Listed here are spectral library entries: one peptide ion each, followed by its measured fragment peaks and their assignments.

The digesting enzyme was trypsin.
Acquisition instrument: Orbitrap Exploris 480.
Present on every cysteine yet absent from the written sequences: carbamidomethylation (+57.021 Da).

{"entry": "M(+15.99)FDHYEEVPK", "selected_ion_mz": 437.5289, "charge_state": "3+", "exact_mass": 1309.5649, "masses": [904.346, 244.166, 129.102, 136.076, 1246.572, 147.113, 173.128, 483.198, 295.185, 775.306, 841.388, 239.154, 110.071, 1011.500, 253.130, 130.086, 600.370, 294.181, 201.123, 175.119, 727.351, 601.320, 455.203, 901.438, 887.318, 1016.467, 876.352, 497.257, 226.155, 1003.415, 831.296, 121.084, 311.146, 143.118, 454.265, 253.094, 951.320, 626.303, 472.276, 644.372, 343.234, 975.420, 175.087, 646.258, 186.059, 366.221, 747.308, 116.071, 235.120, 115.086, 764.379, 758.277, 360.199, 185.165, 275.208, 690.330, 422.156, 674.241, 346.139, 477.741, 821.308, 203.103, 661.309, 619.383, 583.311, 257.140, 466.172, 474.297, 183.113, 233.165, 551.335, 267.116, 610.280, 876.323, 499.734, 410.146, 412.685, 246.181, 824.368, 747.439, 203.118, 587.265, 285.135, 582.271, 573.209, 231.098, 326.170, 761.367, 382.695, 363.186, 736.425, 225.098, 618.377, 157.134, 277.173, 920.382, 288.204, 547.270, 968.344, 227.140], "heights": [999, 950, 899, 694, 617, 606, 562, 493, 458, 399, 398, 396, 381, 351, 334, 246, 244, 194, 192, 190, 188, 184, 177, 171, 163, 156, 152, 151, 151, 149, 134, 126, 126, 112, 111, 108, 108, 106, 105, 101, 96, 95, 89, 88, 88, 87, 86, 85, 85, 81, 79, 75, 72, 69, 68, 65, 63, 62, 62, 61, 60, 59, 59, 57, 57, 55, 55, 55, 55, 52, 51, 48, 47, 47, 47, 46, 46, 45, 44, 44, 43, 42, 42, 42, 42, 42, 41, 41, 40, 40, 39, 39, 38, 38, 37, 37, 36, 36, 35, 35], "annotation": ["b7-CH4SO", "y2", "y1-H2O", "Y immonium", "", "y1", "", "b4-CH4SO", "", "b6-CH4SO", "", "", "H immonium", "", "", "y1-NH3", "", "", "", "", "", "y5", "", "y7", "", "y8", "", "", "y2-H2O", "b8-CH4SO", "", "", "", "", "y4-H2O", "", "", "", "y4", "", "y3", "", "", "b5-CH4SO", "", "", "", "", "", "", "y6", "", "", "", "", "", "int(YEE)", "", "b3-CH4SO", "", "", "", "", "", "y5-H2O", "", "", "", "", "", "", "a2", "", "", "y8-H2O++", "", "", "", "", "", "", "", "", "y9++", "", "", "int(EVP)", "", "y6++", "", "", "", "", "", "", "", "", "", "b7", "y2-NH3"]}
Reliability: 0.99